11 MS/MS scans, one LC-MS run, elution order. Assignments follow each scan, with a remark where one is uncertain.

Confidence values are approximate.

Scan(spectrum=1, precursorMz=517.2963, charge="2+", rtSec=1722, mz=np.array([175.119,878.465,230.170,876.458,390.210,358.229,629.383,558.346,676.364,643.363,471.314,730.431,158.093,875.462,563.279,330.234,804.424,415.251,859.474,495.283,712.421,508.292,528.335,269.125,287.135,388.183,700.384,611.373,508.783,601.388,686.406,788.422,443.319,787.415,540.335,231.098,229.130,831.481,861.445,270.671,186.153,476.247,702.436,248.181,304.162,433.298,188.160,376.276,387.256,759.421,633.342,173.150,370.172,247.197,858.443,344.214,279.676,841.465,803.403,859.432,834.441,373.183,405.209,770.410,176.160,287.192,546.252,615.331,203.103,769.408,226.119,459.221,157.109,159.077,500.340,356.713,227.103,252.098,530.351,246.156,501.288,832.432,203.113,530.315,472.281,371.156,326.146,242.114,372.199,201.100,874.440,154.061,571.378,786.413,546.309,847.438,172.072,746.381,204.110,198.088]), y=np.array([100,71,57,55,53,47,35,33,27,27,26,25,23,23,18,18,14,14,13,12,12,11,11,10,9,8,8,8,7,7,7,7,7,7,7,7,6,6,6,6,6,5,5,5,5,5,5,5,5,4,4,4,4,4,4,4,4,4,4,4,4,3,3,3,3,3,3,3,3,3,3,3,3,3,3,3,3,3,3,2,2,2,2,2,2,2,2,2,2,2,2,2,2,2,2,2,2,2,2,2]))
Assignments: 175.119 (y1), 230.170 (whole tag), 358.229 (b1), 629.383 (b4), 558.346 (b3), 676.364 (y6), 471.314 (b2), 730.431 (b5), 158.093 (y1-NH3), 563.279 (y5), 330.234 (a1), 859.474 (b6), 712.421 (b5-H2O), 508.292 (precursor-H2O++), 287.135 (y2-NH3), 388.183 (y3-NH3), 611.373 (b4-H2O), 508.783 (precursor-NH3++), 601.388 (a4), 443.319 (a2), 540.335 (b3-H2O), 231.098 (int TE), 831.481 (a6), 476.247 (y4), 702.436 (a5), 304.162 (y2), 841.465 (b6-H2O), 405.209 (y3), 546.252 (y5-NH3), 203.103 (int TE-CO), 459.221 (y4-NH3), 157.109 (y1-H2O), 159.077 (int SA), 530.351 (a3)
ID: [TMT6plex]-QISATER
Estimated confidence: fairly high, 85%
Other contenders: [TMT6plex]-QLSATER [very low, 10%]
Mass error: +1.3 ppm
Measured neutral mass: 1032.578 Da

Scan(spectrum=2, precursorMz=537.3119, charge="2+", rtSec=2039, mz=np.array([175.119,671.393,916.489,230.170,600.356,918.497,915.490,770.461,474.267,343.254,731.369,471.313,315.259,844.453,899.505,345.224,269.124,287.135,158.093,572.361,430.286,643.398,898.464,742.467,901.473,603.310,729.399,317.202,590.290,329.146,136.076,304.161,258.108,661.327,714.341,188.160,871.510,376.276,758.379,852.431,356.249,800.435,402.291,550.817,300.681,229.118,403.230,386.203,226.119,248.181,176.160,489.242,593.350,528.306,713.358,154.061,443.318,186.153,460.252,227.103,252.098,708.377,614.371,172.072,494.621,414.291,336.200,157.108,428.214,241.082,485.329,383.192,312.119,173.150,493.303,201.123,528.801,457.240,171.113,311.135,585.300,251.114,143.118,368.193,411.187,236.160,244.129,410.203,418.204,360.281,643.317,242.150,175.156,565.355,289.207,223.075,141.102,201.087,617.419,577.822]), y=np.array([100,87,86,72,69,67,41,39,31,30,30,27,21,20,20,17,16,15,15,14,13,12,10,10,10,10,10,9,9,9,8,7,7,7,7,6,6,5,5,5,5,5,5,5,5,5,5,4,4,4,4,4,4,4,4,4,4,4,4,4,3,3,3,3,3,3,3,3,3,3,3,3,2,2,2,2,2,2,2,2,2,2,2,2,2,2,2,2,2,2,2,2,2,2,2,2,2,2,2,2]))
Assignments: 175.119 (y1), 671.393 (b4), 230.170 (whole tag), 600.356 (b3), 770.461 (b5), 474.267 (y4), 343.254 (b1), 731.369 (y6), 471.313 (b2), 315.259 (a1), 899.505 (b6), 287.135 (y2-NH3), 158.093 (y1-NH3), 572.361 (a3), 643.398 (a4), 742.467 (a5), 603.310 (y5), 329.146 (int QEA), 304.161 (y2), 258.108 (int QE), 714.341 (y6-NH3), 871.510 (a6), 229.118 (int VE), 403.230 (y3), 386.203 (y3-NH3), 528.306 (precursor-H2O++), 713.358 (y6-H2O), 443.318 (a2), 157.108 (y1-H2O), 428.214 (int QEAV), 201.123 (int VE-CO), 528.801 (precursor-NH3++), 457.240 (y4-NH3), 171.113 (int AV), 311.135 (int QEA-H2O), 585.300 (y5-H2O), 143.118 (int AV-CO), 201.087 (int EA)
ID: [TMT6plex]-LQEAVER
Estimated confidence: fairly high, 95%
Mass error: +1.2 ppm
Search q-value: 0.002
Protein match: Tetratricopeptide repeat domain 7, isoform A (Ttc7, Q7KN74)
Measured neutral mass: 1072.609 Da

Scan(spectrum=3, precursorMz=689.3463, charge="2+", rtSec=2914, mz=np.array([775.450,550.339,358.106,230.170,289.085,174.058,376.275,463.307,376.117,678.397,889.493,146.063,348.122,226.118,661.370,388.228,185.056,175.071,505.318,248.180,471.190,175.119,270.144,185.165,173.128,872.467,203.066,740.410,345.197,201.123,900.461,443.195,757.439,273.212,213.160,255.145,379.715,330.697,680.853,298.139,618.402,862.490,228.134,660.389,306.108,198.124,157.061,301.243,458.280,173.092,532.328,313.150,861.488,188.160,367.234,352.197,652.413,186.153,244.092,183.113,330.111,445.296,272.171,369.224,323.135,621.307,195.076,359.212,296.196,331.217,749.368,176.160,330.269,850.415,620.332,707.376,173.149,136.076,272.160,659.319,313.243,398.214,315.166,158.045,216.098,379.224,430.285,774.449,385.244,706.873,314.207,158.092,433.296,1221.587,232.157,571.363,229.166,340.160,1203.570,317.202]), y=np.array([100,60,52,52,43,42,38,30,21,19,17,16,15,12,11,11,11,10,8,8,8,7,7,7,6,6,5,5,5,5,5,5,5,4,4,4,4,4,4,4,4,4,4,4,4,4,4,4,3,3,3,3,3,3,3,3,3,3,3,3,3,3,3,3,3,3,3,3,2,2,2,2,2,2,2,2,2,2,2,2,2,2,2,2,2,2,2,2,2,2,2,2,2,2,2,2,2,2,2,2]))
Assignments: 775.450 (y5), 550.339 (y3), 358.106 (b3-H2O), 230.170 (whole tag), 289.085 (b2), 174.058 (b1), 376.275 (y1), 463.307 (y2), 376.117 (b3), 678.397 (y4), 889.493 (y6), 146.063 (a1), 348.122 (a3), 226.118 (int PQ), 661.370 (y4-NH3), 388.228 (y5++), 185.056 (int DS-H2O), 175.071 (int SS), 471.190 (b4-H2O), 173.128 (int SL-CO), 872.467 (y6-NH3), 203.066 (int DS), 201.123 (int SL), 757.439 (y5-H2O), 379.715 (y5-NH3++), 228.134 (int LN), 660.389 (y4-H2O), 198.124 (int PQ-CO), 157.061 (int SS-H2O), 532.328 (y3-H2O), 313.150 (int PQS), 183.113 (int SL-H2O), 445.296 (y2-H2O), 315.166 (int SLN), 216.098 (int QS), 379.224 (y5-H2O++), 340.160 (int NPQ)
ID: [Acetyl]-MDSLNPQSSK[TMT6plex]
Estimated confidence: high, 99%
Mass error: -2.0 ppm
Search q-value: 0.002
Measured neutral mass: 1376.678 Da

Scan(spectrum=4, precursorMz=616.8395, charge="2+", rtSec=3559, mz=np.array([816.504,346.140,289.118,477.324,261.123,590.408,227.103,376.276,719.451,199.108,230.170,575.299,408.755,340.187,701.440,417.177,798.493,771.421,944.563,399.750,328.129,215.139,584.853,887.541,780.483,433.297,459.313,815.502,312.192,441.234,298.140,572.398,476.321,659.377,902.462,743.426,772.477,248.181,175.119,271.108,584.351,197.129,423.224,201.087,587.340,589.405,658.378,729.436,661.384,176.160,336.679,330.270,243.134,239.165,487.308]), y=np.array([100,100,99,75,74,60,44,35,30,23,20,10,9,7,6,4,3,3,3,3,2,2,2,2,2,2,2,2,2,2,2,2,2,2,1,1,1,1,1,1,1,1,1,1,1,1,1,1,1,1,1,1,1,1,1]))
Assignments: no ion series assigned
ID: unknown
Measured neutral mass: 1231.664 Da

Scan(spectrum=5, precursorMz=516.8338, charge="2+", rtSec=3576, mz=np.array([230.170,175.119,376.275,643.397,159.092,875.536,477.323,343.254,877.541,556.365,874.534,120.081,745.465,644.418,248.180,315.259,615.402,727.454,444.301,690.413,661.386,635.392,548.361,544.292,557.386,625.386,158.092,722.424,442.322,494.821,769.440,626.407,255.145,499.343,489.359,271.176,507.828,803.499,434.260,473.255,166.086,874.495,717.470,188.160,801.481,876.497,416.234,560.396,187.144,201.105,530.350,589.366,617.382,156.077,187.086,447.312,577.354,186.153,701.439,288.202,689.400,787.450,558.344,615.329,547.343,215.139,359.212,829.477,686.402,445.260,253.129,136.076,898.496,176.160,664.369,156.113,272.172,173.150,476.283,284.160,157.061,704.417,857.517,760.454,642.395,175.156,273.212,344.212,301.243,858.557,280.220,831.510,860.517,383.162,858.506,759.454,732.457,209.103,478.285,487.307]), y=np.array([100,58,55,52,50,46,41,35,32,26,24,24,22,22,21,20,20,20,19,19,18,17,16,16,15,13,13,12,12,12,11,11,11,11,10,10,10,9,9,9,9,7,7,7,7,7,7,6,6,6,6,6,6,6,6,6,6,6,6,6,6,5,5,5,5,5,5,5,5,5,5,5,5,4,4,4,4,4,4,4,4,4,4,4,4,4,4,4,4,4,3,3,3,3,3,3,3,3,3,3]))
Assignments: 230.170 (whole tag), 175.119 (y1), 343.254 (b1), 745.465 (b5), 644.418 (b4), 315.259 (a1), 727.454 (b5-H2O), 444.301 (b2), 690.413 (y6), 557.386 (b3), 158.092 (y1-NH3), 626.407 (b4-H2O), 271.176 (y2-NH3), 507.828 (precursor-H2O++), 717.470 (a5), 589.366 (y5), 288.202 (y2), 476.283 (y4), 858.557 (b6)
ID: [TMT6plex]-LTISTLR
Estimated confidence: medium, 80%
Measured neutral mass: 1031.653 Da

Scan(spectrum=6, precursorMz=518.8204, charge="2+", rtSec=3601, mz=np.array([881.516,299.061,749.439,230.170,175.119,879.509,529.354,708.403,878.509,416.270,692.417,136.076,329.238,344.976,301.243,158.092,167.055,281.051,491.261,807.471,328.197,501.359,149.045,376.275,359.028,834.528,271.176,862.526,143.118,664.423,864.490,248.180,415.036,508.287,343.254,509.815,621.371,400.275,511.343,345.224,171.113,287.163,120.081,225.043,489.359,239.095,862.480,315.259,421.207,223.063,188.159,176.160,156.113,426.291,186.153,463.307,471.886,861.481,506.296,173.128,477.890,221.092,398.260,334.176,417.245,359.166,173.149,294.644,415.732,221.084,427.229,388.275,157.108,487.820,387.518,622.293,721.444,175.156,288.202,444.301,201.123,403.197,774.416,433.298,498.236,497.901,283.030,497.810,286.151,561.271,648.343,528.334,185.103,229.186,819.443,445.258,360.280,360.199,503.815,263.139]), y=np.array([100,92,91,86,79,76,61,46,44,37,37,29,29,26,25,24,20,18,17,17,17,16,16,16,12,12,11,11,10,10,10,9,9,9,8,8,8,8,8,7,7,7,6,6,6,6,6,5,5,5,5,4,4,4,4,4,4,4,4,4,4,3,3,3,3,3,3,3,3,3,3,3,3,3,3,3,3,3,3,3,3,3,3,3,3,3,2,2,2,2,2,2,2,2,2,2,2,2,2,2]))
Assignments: 749.439 (b5), 230.170 (whole tag), 175.119 (y1), 529.354 (b3), 708.403 (y6), 416.270 (b2), 692.417 (b4), 136.076 (immonium Y), 329.238 (b1), 301.243 (a1), 158.092 (y1-NH3), 491.261 (y4-NH3), 328.197 (y3-NH3), 501.359 (a3), 834.528 (a6), 271.176 (y2-NH3), 862.526 (b6), 143.118 (int GL-CO), 664.423 (a4), 508.287 (y4), 509.815 (precursor-H2O++), 621.371 (y5), 511.343 (b3-H2O), 345.224 (y3), 171.113 (int GL), 421.207 (int SLYG), 173.128 (int SL-CO), 221.092 (int YG), 398.260 (b2-H2O), 334.176 (int LYG), 388.275 (a2), 157.108 (y1-H2O), 721.444 (a5), 288.202 (y2), 201.123 (int SL)
ID: [TMT6plex]-VSLYGLR
Estimated confidence: fairly high, 90%
Mass error: -1.7 ppm
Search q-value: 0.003
Protein match: Fatty acyl-CoA reductase wat (wat, Q8MS59)
Measured neutral mass: 1035.626 Da

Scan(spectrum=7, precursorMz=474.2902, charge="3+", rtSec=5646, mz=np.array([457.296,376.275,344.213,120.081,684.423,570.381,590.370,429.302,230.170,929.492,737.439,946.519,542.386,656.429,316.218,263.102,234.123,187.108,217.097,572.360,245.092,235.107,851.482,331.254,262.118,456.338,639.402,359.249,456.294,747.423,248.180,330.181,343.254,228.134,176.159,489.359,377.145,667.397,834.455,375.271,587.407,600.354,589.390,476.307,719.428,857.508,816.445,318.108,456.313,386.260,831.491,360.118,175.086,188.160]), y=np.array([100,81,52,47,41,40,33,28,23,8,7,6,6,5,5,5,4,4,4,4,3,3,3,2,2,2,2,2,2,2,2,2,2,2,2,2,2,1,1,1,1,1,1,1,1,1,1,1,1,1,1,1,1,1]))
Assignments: 457.296 (b2), 376.275 (y1), 344.213 (b1), 120.081 (immonium F), 684.423 (b4), 570.381 (b3), 590.370 (y3), 429.302 (a2), 230.170 (whole tag), 929.492 (b6-NH3), 737.439 (y4), 946.519 (b6), 542.386 (a3), 656.429 (a4), 316.218 (a1), 263.102 (int FD), 234.123 (int NF-CO), 572.360 (y3-H2O), 235.107 (int FD-CO), 851.482 (y5), 262.118 (int NF), 359.249 (y1-NH3), 228.134 (int LN), 377.145 (int NFD), 667.397 (b4-NH3), 834.455 (y5-NH3), 719.428 (y4-H2O), 831.491 (b5)
ID: [TMT6plex]-NLLNFDVK[TMT6plex]
Estimated confidence: high, 98%
Mass error: -0.3 ppm
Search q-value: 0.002
Protein match: Apolipoprotein lipid transfer particle (Apoltp, Q7KTG2)
Measured neutral mass: 1419.849 Da

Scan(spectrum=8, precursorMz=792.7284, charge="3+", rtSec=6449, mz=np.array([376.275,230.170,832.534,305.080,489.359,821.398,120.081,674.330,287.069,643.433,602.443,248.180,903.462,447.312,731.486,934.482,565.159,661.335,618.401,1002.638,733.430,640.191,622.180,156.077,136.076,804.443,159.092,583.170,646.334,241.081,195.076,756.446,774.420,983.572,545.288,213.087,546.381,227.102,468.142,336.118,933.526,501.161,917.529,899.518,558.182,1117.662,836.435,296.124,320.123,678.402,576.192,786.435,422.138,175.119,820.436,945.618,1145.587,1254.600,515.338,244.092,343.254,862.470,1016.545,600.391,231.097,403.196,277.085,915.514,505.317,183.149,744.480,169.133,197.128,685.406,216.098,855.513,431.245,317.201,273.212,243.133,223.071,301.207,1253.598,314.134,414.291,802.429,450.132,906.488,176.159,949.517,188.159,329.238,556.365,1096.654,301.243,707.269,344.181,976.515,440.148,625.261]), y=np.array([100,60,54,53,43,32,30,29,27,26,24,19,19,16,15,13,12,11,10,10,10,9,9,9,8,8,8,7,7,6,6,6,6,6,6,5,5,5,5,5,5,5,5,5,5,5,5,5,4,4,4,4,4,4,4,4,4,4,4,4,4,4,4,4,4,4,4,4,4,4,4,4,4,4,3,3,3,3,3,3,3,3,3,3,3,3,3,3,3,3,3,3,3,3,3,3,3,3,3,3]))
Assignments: 376.275 (y1), 230.170 (whole tag), 489.359 (y2), 821.398 (b5), 120.081 (immonium F), 674.330 (b4), 934.482 (b6), 618.401 (y3), 733.430 (y4), 646.334 (a4), 545.288 (b3), 320.123 (int FGD), 1254.600 (b9 isotope), 862.470 (y5), 600.391 (y3-H2O), 431.245 (b2), 317.201 (b1), 1253.598 (b9), 906.488 (a6), 976.515 (y6)
ID: [TMT6plex]-SNNEFIFGDFNEDELK[TMT6plex]
Estimated confidence: high, 99%
Mass error: -2.2 ppm
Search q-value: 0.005
Protein match: Twenty-four, isoform B (tyf, Q9W4M7)
Measured neutral mass: 2375.163 Da

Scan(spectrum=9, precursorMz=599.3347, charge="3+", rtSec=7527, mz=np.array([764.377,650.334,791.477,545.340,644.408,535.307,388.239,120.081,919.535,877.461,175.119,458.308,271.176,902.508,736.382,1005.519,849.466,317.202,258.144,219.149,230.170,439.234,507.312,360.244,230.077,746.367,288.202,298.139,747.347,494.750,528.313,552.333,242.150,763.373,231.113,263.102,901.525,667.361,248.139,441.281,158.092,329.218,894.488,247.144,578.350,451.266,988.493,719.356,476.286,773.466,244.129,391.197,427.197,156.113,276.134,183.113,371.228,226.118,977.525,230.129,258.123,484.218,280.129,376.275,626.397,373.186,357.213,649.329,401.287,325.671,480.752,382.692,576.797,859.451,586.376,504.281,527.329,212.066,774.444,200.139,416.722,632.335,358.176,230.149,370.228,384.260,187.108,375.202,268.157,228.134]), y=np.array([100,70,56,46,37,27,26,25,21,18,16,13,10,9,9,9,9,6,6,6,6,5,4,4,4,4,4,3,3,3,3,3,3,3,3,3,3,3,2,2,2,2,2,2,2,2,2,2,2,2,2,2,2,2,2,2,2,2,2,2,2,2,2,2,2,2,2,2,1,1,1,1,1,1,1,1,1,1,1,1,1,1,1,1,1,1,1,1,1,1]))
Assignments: 764.377 (b5), 650.334 (b4), 791.477 (y7), 545.340 (y5), 644.408 (y6), 535.307 (b3), 388.239 (b2), 120.081 (immonium F), 919.535 (y8), 877.461 (b6), 175.119 (y1), 458.308 (y4), 271.176 (y2-NH3), 902.508 (y8-NH3), 736.382 (a5), 1005.519 (b7), 849.466 (a6), 317.202 (b1), 258.144 (int SGI), 219.149 (int FV-CO), 230.170 (whole tag), 507.312 (a3), 360.244 (a2), 230.077 (int DN), 746.367 (b5-H2O), 288.202 (y2), 747.347 (b5-NH3), 528.313 (y5-NH3), 242.150 (int LQ), 263.102 (int FD), 901.525 (y8-H2O), 248.139 (int QF-CO), 441.281 (y4-NH3), 158.092 (y1-NH3), 247.144 (int FV), 451.266 (y8-H2O++), 988.493 (b7-NH3), 773.466 (y7-H2O), 244.129 (int VSG), 391.197 (int FVSG), 276.134 (int QF), 371.228 (int SGIL), 226.118 (int VSG-H2O), 977.525 (a7), 626.397 (y6-H2O), 357.213 (int VSGI), 401.287 (y3), 859.451 (b6-H2O), 527.329 (y5-H2O), 774.444 (y7-NH3), 200.139 (int NL-CO), 370.228 (b2-H2O), 384.260 (y3-NH3), 187.108 (int VS), 375.202 (int QFV), 228.134 (int NL)
ID: [TMT6plex]-SAFDNLQFVSGILR
Estimated confidence: high, 99%
Mass error: -0.5 ppm
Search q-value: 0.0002
Protein match: Aminopeptidase (Dmel\CG11951, Q9VAM2)
Measured neutral mass: 1794.982 Da

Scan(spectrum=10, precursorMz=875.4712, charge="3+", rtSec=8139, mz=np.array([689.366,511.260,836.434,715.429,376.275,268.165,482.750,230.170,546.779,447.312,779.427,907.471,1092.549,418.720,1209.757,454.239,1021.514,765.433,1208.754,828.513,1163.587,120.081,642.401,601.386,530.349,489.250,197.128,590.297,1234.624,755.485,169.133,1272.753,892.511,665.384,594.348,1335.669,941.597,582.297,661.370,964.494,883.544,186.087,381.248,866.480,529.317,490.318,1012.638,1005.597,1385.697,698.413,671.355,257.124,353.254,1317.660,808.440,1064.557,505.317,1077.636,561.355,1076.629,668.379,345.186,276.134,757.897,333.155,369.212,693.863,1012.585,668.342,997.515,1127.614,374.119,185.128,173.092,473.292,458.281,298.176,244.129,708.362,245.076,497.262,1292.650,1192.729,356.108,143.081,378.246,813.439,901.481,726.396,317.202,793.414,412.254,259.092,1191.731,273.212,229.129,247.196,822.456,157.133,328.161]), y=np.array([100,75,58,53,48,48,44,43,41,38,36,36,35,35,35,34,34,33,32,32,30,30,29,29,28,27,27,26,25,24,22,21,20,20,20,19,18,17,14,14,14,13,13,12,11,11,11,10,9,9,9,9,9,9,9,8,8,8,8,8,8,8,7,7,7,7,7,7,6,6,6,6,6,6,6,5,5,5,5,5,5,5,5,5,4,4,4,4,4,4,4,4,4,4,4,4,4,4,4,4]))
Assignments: 376.275 (y1), 230.170 (whole tag), 765.433 (y4), 642.401 (b4), 755.485 (b5), 883.544 (b6), 866.480 (y5), 529.317 (b3), 1385.697 (b10), 505.317 (y2), 668.379 (y3), 1012.585 (b7), 1127.614 (b8), 458.281 (b2), 317.202 (a1)
ID: [TMT6plex]-DLALLQEDEEILM[Oxidation]TPYEK[TMT6plex]
Estimated confidence: fairly high, 90%
Mass error: +8.0 ppm
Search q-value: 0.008
Protein match: Large subunit GTPase 1 homolog (Ns3, Q9W590)
Measured neutral mass: 2623.392 Da

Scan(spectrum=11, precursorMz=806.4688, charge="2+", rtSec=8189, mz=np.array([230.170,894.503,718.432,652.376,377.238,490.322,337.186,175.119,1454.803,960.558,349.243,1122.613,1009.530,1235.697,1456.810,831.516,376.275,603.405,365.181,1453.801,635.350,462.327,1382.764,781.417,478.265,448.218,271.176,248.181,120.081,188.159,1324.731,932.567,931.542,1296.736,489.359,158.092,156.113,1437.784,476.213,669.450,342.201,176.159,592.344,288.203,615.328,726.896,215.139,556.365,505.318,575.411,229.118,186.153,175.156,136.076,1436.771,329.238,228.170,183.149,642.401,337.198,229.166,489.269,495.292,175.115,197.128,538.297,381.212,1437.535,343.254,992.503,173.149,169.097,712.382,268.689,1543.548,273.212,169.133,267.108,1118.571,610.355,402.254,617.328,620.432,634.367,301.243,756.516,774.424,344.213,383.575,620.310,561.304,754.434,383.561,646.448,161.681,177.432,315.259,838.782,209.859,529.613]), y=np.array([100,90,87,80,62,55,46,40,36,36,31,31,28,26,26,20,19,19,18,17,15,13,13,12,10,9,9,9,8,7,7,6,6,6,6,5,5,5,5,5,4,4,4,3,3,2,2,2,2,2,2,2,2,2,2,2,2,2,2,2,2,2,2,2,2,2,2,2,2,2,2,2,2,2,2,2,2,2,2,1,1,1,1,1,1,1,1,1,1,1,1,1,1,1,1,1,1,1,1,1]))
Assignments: no ion series assigned
ID: no peptide assigned
Measured neutral mass: 1610.923 Da

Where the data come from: Taxon: Drosophila melanogaster. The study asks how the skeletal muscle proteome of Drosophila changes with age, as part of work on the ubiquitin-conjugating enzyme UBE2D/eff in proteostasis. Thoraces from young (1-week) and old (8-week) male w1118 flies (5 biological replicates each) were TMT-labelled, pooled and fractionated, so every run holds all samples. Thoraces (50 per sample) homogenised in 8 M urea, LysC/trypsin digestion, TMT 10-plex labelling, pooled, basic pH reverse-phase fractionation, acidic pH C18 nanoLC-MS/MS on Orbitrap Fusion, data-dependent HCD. Sample details: run type: fraction series; strain: w1118; material: thorax (skeletal muscle), male; mixed conditions: age 1 week and 8 weeks; fraction: 8. Peptides were generated by digestion with trypsin. The spectra come from Orbitrap Fusion, and fragmentation was by HCD.